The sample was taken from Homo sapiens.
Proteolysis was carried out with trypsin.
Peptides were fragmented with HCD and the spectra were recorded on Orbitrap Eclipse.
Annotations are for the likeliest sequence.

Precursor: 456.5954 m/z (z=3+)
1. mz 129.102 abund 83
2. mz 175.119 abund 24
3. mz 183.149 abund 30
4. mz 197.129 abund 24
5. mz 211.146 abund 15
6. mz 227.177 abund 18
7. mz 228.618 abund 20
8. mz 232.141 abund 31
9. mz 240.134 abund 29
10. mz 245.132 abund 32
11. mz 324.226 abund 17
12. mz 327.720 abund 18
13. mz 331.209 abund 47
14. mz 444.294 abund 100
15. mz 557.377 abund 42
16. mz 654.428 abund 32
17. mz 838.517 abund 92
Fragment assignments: y1 = 175.119, int. PL-CO = 183.149, int. PL = 211.146, int. LL = 227.177, y2 = 232.141, a2 = 245.132, int. PLL = 324.226, y6++ = 327.720, y3 = 331.209, y4 = 444.294, y5 = 557.377, y6 = 654.428, y8 = 838.517
Likeliest peptide: [Acetyl]-VMEKPSPLLVGR
Confidence: 99%
Modified residues: acetylation on the N-terminus; Chemical formula: C61H106N16O17S; Theoretical neutral mass: 1366.7643 Da; Precursor error: +0.1 ppm; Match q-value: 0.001; Observed mass: 1366.764 Da; Order taken from the database: V1-K4, P5-S6